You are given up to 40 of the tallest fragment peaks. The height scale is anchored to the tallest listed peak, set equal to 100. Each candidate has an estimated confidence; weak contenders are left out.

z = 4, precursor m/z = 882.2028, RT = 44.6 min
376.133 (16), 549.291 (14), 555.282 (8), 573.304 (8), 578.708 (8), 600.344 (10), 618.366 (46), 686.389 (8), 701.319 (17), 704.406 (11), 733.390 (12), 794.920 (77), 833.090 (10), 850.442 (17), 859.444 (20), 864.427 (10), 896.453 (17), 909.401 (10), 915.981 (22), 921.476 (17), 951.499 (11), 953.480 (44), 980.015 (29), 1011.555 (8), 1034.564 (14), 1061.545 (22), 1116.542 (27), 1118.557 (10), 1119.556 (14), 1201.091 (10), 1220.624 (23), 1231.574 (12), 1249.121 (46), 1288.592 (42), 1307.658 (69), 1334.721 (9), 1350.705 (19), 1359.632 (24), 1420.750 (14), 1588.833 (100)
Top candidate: IQTFTLPDLPYDYGALEPAISGEIMQIHHQK, probability 0.90
Precursor error: +4.8 ppm; Bonds covered: 14 of 30; Measured neutral mass: 3524.782 Da; Peptide ends: one end was not made by the enzyme; Order not shown by the fragments: I1-L6, P7-L9, P10-D12, P18-A19, G22-E23, M25-I27, H28-K31
Interpreted peaks: y4 at 549.291, y7 at 921.476, y8 at 1034.564, y10 at 1220.624, y11 at 1307.658, y12 at 1420.750, y14 at 1588.833, y14^2 at 794.920, y15^2 at 859.444, y15^3 at 573.304, y16^2 at 915.981, y17^2 at 951.499, y18^2 at 980.015, y19^2 at 1061.545, y22^2 at 1249.121, y22^3 at 833.090, b6 at 704.406, y15-H2O^2 at 850.442, b6-H2O at 686.389, b9-H2O at 1011.555, int(PAISGE) at 555.282, int(PDLPYD) at 701.319

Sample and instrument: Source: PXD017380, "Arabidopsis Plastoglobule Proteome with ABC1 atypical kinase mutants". The sample was sourced from Arabidopsis thaliana. Conditions of this sample: strain: Col-0; time: 2.5 weeks growth; medium: soil, 16 hour photoperiod. Digested with trypsin. Measured on Q Exactive.